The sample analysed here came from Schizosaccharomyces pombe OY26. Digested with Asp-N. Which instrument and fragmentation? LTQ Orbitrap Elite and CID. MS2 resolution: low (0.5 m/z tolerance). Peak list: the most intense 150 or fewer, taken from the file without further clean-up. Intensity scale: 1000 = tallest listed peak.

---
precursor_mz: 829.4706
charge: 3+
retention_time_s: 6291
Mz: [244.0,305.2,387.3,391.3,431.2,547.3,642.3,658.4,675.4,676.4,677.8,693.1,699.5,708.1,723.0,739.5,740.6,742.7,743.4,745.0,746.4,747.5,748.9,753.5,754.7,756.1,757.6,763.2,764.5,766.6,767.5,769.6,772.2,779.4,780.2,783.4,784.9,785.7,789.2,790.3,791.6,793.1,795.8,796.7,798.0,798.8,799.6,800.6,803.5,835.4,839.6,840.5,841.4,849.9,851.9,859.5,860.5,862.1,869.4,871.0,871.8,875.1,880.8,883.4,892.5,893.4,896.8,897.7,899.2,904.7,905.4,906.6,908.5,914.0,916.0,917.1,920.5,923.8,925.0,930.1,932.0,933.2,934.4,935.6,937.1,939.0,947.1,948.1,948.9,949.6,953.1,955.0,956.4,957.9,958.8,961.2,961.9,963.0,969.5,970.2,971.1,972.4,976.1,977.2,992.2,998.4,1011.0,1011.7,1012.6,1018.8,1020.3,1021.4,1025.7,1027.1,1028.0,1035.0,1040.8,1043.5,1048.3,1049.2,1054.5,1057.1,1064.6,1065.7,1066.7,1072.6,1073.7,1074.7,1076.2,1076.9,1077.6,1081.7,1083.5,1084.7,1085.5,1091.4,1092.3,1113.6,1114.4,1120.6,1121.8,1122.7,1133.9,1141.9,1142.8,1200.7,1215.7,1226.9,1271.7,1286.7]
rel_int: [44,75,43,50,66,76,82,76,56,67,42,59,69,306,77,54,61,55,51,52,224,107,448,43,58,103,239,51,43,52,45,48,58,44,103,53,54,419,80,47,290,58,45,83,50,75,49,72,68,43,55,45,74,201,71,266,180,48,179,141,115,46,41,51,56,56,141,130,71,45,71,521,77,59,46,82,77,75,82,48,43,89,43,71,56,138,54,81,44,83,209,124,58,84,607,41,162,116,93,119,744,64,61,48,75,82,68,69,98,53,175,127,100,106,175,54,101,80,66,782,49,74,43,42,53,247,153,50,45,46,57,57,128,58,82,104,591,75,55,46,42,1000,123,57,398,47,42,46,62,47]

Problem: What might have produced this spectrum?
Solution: DQFGVELGKKLAKNVLAQLETKG
P(correct): 0.99

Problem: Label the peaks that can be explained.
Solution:
958.8: y9
748.9: y21+++
708.1: b13++
859.5: y8
1072.6: y10
746.4: y7
849.9: y16++
860.5: y8 iso1
1020.3: y19++
1073.7: y10 iso1
871.0: b16++
747.5: y7 iso1
1027.1: b19++
789.2: b7
305.2: y3
676.4: b6
1271.7: y12
675.4: y6
391.3: b3
790.3: b7 iso1
1286.7: b12
1200.7: y11
244.0: b2
1215.7: b11

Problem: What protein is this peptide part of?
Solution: Glucose-6-phosphate isomerase (pgi1, P78917), residues 508 to 530.